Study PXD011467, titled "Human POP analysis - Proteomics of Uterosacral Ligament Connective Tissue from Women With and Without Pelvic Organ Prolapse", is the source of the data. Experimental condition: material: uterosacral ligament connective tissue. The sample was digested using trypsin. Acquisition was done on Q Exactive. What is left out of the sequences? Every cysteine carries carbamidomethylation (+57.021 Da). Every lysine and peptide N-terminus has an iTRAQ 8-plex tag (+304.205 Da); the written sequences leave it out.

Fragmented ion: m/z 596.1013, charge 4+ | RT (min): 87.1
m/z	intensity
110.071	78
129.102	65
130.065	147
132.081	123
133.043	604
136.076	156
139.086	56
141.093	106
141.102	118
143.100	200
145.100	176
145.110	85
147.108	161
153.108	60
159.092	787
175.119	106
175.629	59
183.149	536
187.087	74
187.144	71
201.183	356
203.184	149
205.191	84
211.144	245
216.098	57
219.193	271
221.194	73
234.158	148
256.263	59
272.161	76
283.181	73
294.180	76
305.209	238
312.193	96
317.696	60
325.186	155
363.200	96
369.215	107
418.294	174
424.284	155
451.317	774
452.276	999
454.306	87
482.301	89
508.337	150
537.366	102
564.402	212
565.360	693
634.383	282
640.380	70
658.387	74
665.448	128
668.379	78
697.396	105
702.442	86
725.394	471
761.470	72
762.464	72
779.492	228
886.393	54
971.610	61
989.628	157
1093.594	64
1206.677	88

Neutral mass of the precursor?
From (m/z − 1.00728) × 4 we get 2380.376 Da.

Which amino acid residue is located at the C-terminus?
K (lysine).

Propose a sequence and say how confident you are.
1. FICPLTGLWPINTLK (near certain, 99%)

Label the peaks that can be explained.
451.317 y_1
564.402 y_2
665.448 y_3
779.492 y_4
989.628 y_6
452.276 b_1
565.360 b_2
725.394 b_3
1093.594 b_7
1206.677 b_8
761.470 y_4-H2O
762.464 y_4-NH3
971.610 y_6-H2O
424.284 a_1
537.366 a_2
697.396 a_3
183.149 internal PL-CO
211.144 internal PL
216.098 internal NT
272.161 internal LTG
294.180 internal PLT-H2O
312.193 internal PLT
325.186 internal PIN
369.215 internal PLTG
668.379 internal PLTGLW
133.043 Imm-C(cam)
159.092 Imm-W

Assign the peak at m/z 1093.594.
The signal at m/z 1093.594 is annotated b_7: the first 7 residues (FICPLTG), charge 1+.

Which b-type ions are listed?
b1, b2, b3, b7 and b8.

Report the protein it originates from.
Beta-2-glycoprotein 1 (APOH, P02749), residues 64 to 78.